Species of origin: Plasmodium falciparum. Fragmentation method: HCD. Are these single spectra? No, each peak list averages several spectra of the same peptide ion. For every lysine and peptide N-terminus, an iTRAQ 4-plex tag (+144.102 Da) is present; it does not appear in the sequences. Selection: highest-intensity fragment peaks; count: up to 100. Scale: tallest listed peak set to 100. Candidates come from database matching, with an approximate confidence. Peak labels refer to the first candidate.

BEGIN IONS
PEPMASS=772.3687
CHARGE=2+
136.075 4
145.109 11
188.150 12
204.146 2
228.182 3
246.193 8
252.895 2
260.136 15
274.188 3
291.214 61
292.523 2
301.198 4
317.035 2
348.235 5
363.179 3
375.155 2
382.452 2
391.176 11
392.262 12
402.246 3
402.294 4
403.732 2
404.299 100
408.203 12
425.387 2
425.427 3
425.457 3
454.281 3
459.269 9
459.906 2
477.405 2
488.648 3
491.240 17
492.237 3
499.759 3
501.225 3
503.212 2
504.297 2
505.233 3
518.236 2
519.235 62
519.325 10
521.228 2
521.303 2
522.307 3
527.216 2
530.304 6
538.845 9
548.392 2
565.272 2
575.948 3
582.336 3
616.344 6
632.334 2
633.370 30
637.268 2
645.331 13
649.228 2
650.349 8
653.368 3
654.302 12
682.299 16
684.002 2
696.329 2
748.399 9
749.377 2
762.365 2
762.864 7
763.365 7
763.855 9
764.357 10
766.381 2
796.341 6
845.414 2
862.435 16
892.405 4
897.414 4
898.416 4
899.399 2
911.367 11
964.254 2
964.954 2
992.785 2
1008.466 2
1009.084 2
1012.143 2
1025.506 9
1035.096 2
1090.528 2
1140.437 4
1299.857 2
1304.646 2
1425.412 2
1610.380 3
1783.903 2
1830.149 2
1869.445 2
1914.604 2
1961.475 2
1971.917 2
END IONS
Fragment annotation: imm Y 136.075, intact tag 145.109, b1 260.136, y1-NH3 274.188, y1 291.214, a2 363.179, b2 391.176, y2 404.299, a3 491.240, a3 isotope 492.237, b3-H2O 501.225, b3 519.235, y3 519.325, y4-NH3 616.344, y4 633.370, a4 654.302, b4 682.299, y5 748.399, p-H2O^2 763.365, p-NH3^2 763.855, p-NH3^2 isotope 764.357, b5 796.341, y6-NH3 845.414, y6 862.435, b6 911.367, y7-NH3 1008.466, y7 1025.506, b8 1140.437
Likeliest peptide: DMQYNDNDIK, 99%
Formula: C59[13C]6H102N16[15N]2O23S; Share of listed intensity explained: 64%; Cleavages seen: 9 of 9